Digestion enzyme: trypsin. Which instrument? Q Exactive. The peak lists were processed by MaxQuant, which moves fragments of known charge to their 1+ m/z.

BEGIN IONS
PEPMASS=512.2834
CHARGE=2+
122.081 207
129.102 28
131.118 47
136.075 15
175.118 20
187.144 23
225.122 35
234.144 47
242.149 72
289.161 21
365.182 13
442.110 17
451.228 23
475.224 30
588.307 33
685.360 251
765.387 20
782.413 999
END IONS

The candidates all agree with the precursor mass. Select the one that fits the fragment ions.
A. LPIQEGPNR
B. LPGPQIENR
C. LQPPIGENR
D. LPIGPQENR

C, sequence LQPPIGENR.

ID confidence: confident, 99%
Assignments:
y7 782.41
y6 685.36
b2 242.15
b2-NH3 225.12
y5 588.31
y4 475.22
y2 289.16
y1 175.12
y7-NH3 765.39